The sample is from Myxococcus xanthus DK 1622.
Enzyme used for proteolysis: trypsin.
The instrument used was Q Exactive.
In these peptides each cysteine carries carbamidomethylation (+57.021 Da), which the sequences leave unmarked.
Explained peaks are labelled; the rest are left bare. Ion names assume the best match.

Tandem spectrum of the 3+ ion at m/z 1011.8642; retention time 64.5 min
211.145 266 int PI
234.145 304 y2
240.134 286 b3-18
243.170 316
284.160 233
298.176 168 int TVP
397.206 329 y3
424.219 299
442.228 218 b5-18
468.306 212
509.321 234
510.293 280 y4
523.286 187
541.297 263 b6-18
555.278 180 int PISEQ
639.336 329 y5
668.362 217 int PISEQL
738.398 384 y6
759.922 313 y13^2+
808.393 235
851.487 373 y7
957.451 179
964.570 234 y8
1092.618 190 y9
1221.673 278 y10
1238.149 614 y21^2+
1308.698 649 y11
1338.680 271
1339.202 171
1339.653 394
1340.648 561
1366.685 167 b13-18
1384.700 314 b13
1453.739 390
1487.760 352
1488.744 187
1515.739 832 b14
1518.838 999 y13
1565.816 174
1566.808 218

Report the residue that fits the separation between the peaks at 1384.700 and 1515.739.
The gap is 131.039, which matches methionine (M), residue mass 131.040.

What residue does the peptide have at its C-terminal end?
That is lysine (K).

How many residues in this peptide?
Number of residues: 27.

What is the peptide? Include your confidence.
GTVTTVPNREDLTMPISEQLIVELYSK
Assignment confidence: 0.99
Alternatives: nothing close

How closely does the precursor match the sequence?
The expected m/z is 1011.8653, making the error -1.1 ppm.

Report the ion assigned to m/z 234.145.
The identity of the m/z 234.145 peak is y2: the last 2 residues (SK), charge 1+.